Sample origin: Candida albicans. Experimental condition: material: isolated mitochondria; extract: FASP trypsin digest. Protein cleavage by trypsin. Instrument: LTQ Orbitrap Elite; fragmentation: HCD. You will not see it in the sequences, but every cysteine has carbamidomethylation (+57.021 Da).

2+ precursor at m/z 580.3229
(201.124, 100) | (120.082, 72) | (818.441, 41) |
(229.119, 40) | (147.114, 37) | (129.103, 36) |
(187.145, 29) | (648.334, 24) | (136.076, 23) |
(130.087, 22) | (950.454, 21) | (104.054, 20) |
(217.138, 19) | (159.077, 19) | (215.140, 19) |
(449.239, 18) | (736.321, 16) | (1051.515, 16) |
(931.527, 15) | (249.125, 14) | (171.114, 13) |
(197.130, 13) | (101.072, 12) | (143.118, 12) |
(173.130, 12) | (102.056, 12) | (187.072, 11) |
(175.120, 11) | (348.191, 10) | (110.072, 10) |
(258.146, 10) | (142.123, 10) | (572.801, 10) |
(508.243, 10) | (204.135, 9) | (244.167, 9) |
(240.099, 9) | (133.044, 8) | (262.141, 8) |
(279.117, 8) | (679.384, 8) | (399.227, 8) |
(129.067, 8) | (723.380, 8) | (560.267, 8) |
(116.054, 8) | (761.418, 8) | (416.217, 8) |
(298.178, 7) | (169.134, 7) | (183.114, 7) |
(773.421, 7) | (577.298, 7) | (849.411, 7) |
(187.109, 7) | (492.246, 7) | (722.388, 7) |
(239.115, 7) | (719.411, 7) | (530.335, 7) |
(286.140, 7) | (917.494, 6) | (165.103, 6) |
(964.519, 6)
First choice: DIIGLAQTGSGK (confident)
Precursor mass error: +5.9 ppm | Explained intensity: 41% | Cleavages seen: 9 of 11 | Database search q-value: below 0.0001 | Protein match: ATP-dependent rRNA helicase RRP3 (RRP3, Q5ACU6) | Position in protein: 157-168 | Organism: Candida albicans | Order taken from the database: D1-I2, G9-S10
Fragment assignments:
(201.124, 100) "a2" | (120.082, 72) "?" | (818.441, 41) "y9" |
(229.119, 40) "b2" | (147.114, 37) "y1" | (129.103, 36) "y1-H2O" |
(187.145, 29) "?" | (648.334, 24) "y7" | (136.076, 23) "?" |
(130.087, 22) "y1-NH3" | (950.454, 21) "?" | (104.054, 20) "?" |
(217.138, 19) "?" | (159.077, 19) "?" | (215.140, 19) "?" |
(449.239, 18) "y5" | (736.321, 16) "?" | (1051.515, 16) "?" |
(931.527, 15) "y10" | (249.125, 14) "?" | (171.114, 13) "?" |
(197.130, 13) "?" | (101.072, 12) "Imm-Q" | (143.118, 12) "?" |
(173.130, 12) "?" | (102.056, 12) "?" | (187.072, 11) "?" |
(175.120, 11) "?" | (348.191, 10) "y4" | (110.072, 10) "?" |
(258.146, 10) "?" | (142.123, 10) "?" | (572.801, 10) "?" |
(508.243, 10) "?" | (204.135, 9) "y2" | (244.167, 9) "?" |
(240.099, 9) "?" | (133.044, 8) "?" | (262.141, 8) "?" |
(279.117, 8) "?" | (679.384, 8) "?" | (399.227, 8) "b4" |
(129.067, 8) "?" | (723.380, 8) "?" | (560.267, 8) "y6-NH3" |
(116.054, 8) "?" | (761.418, 8) "y8" | (416.217, 8) "?" |
(298.178, 7) "?" | (169.134, 7) "?" | (183.114, 7) "?" |
(773.421, 7) "?" | (577.298, 7) "y6" | (849.411, 7) "?" |
(187.109, 7) "y2-NH3" | (492.246, 7) "?" | (722.388, 7) "?" |
(239.115, 7) "?" | (719.411, 7) "?" | (530.335, 7) "?" |
(286.140, 7) "?" | (917.494, 6) "?" | (165.103, 6) "?" |
(964.519, 6) "?"